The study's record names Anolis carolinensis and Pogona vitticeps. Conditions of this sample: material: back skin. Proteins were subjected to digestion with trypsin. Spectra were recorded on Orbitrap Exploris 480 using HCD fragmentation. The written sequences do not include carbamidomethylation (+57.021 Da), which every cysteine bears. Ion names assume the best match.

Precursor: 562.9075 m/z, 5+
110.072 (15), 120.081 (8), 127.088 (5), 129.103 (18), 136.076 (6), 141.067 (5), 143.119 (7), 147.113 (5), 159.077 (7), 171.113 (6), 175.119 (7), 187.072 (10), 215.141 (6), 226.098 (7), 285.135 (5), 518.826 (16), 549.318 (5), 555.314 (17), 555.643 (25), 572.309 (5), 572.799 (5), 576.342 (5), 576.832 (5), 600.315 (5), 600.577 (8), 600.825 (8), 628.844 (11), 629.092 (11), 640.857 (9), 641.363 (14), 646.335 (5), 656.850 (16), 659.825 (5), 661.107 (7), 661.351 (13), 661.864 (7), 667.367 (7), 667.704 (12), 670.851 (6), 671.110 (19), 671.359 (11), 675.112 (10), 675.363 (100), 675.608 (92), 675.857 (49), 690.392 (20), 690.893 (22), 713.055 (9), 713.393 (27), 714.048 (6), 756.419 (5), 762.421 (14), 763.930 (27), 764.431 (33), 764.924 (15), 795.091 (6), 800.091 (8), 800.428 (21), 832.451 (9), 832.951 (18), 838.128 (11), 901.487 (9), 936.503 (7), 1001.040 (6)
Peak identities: y1 +R 175.119, y9++ 518.826, y10++ +D 576.342, y11++ +E 640.857, y12++ +V 690.392, y13++ +F 763.930, y14++ +H 832.451, y14+++ 555.314, y16++ +AH 936.503, y17+++ +K 667.367, y18+++ +H 713.055, y20+++ +NF 800.091, b2 +IG 171.113, a2 143.119, imm H 110.072, imm F 120.081, y14+++ M+1 555.643, y11++ M+1 641.363, y17+++ M+1 667.704, y12++ M+1 690.893, y13++ M+1 764.431, y20+++ M+1 800.428
Candidates:
1. IGELNFHKAHHFVEDVARHLTLAR, confident, 99%
Modified residues: none
Chemical formula: C127H196N40O33
Calculated mass: 2809.4888 Da
Error: +4.4 ppm
Bond coverage: 12 of 23
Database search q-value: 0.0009
Source protein: Collagen alpha-2(VI) chain isoform X1 (COL6A2, A0A6J0VF06)
Precursor neutral mass: 2809.501 Da
Order not fixed by the main ion series: I1-G2, E3-L4, N5-F6, A9-H10, V16-A23